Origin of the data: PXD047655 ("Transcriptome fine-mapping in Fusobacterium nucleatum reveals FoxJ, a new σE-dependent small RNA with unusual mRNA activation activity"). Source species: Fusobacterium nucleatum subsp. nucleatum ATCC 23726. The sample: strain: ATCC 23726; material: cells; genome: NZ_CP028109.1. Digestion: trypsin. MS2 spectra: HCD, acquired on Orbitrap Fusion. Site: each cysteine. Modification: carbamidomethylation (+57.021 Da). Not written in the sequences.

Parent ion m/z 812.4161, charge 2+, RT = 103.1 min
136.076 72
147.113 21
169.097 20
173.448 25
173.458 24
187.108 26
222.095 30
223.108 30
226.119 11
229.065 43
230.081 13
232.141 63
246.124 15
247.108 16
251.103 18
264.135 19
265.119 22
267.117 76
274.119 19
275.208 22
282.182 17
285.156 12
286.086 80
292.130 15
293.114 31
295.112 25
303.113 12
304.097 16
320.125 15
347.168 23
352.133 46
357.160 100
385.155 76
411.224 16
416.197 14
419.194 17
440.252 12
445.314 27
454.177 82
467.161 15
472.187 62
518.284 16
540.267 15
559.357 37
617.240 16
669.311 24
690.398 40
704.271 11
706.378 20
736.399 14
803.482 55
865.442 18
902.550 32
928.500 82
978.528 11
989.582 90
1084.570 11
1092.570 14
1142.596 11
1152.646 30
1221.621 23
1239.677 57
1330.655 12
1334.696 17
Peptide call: MN(-17.03)GVSYSVLMNGLKK (prob. 70%)
Peak annotations: Imm-Y = 136.076 | y1 = 147.113 | int. VS-H2O = 169.097 | int. VS = 187.108 | int. SY-CO = 223.108 | b2 = 229.065 | int. SY = 251.103 | y2 = 275.208 | int. NGL = 285.156 | b3 = 286.086 | int. MNG = 303.113 | a4 = 357.160 | b4 = 385.155 | int. LMNG = 416.197 | y4 = 445.314 | b5-H2O = 454.177 | b5 = 472.187 | y5 = 559.357 | b6-H2O = 617.240 | y6 = 690.398 | b7-H2O = 704.271 | y7 = 803.482 | y8 = 902.550 | y9 = 989.582 | y10 = 1152.646 | y11 = 1239.677